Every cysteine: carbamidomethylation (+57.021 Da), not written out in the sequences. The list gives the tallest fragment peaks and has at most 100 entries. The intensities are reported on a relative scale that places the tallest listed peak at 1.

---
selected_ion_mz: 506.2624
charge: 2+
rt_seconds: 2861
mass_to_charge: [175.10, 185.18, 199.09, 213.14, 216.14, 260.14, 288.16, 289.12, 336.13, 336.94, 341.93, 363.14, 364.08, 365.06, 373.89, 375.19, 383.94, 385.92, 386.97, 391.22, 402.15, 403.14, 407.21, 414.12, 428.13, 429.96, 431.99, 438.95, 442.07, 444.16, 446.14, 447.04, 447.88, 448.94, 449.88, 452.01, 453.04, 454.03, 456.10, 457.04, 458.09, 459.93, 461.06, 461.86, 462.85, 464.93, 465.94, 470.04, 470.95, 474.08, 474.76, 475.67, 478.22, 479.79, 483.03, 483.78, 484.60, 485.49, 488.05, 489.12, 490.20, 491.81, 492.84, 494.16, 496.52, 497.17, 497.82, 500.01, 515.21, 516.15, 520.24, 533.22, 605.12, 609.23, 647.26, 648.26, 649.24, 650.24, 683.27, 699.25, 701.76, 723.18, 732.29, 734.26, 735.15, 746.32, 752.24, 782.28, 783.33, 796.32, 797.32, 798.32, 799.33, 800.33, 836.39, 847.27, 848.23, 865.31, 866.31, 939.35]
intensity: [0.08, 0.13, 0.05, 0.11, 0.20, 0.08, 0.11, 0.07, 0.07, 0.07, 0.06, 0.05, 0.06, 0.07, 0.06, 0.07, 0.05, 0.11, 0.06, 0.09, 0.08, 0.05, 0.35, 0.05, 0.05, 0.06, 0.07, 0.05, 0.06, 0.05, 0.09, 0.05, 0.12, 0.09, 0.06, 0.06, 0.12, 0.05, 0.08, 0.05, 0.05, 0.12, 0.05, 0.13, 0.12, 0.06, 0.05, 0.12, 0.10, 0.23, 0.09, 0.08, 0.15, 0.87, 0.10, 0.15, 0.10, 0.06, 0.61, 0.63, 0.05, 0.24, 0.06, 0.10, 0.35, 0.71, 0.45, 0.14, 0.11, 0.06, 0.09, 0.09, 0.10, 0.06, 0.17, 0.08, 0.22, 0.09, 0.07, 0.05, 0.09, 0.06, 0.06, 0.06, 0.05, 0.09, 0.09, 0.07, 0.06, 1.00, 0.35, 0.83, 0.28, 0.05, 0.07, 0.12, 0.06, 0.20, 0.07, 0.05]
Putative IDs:
1. SQM[Oxidation]EIFIK: 99%
Elemental formula: C45H74N10O14S | Precursor error: -0.4 ppm | Backbone bonds with an ion: 6 of 7 | Protein: Holliday junction branch migration complex subunit RuvB (ruvB, P0A813) | Taxon: Escherichia coli | Observed mass: 1010.510 Da | Order taken from the database: S1-Q2
Matched peaks: 199.09: b2-NH3, 216.14: b2, 260.14: y2, 363.14: b3, 407.21: y3, 474.08: b4-H2O, 497.17: prec-H2O(2+), 520.24: y4, 605.12: b5, 649.24: y5, 650.24: y5 isotope, 734.26: b6-H2O, 752.24: b6, 796.32: y6, 797.32: y6 isotope, 847.27: b7-H2O, 865.31: b7, 866.31: b7 isotope

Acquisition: The sample derives from Escherichia coli. The sample: method: C18 nanoLC, Orbitrap Fusion Lumos, positive mode, DDA CID. Digestion of the proteins employed trypsin. Acquired with CID fragmentation. Fragments were measured at unit resolution, so match them within 0.5 m/z.